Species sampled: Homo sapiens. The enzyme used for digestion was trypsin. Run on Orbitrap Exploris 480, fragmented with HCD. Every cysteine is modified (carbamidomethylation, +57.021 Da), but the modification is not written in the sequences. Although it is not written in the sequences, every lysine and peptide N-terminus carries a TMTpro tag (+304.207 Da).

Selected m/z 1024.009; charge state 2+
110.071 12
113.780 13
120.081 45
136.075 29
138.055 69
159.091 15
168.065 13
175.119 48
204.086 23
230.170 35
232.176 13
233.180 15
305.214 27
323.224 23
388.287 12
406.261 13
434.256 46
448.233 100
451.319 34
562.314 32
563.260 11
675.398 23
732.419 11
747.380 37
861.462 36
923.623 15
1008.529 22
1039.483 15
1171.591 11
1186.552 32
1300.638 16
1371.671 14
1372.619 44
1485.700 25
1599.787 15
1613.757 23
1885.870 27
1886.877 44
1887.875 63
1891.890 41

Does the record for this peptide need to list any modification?
No, nothing to report.

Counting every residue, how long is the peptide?
A total of 14 residues.

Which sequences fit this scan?
EQLGEFYEALDCLR, probability 0.99

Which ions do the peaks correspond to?
immonium F (120.081) | immonium Y (136.075) | y1 (175.119) | tag ion (305.214) | a1 (406.261) | b1 (434.256) | y3 (448.233) | b2 (562.314) | y4 (563.260) | b3 (675.398) | b4 (732.419) | y6 (747.380) | b5 (861.462) | b6 (1008.529) | y8 (1039.483) | b7 (1171.591) | y9 (1186.552) | b8 (1300.638) | b9 (1371.671) | y11 (1372.619) | y12 (1485.700) | b11 (1599.787) | y13 (1613.757)

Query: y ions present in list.
y1, y3, y4, y6, y8, y9, y11, y12 and y13.

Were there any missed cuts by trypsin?
The peptide contains none.